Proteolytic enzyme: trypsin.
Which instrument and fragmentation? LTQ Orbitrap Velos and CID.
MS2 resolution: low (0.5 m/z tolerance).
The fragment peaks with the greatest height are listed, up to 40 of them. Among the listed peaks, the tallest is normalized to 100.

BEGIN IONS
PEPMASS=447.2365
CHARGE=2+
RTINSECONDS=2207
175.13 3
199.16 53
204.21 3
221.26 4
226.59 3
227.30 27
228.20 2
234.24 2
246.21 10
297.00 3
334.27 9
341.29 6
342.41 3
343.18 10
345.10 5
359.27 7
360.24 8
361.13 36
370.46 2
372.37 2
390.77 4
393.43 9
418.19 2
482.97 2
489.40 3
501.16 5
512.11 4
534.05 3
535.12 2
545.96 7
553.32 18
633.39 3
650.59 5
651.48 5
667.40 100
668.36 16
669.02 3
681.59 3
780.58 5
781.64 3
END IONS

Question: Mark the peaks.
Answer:
| m/z | ion |
|---|---|
| 175.13 | y1 +R |
| 246.21 | y2 +A |
| 393.43 | y3 +F |
| 553.32 | y4 +C(cam) |
| 667.40 | y5 +N |
| 334.27 | y5^2+ |
| 780.58 | y6 +L |
| 390.77 | y6^2+ |
| 227.30 | b2 +LL |
| 341.29 | b3 +N |
| 199.16 | a2 |
| 668.36 | y5 iso1 |
| 781.64 | y6 iso1 |

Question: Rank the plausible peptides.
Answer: {"LLNC(cam)FAR": "confident"}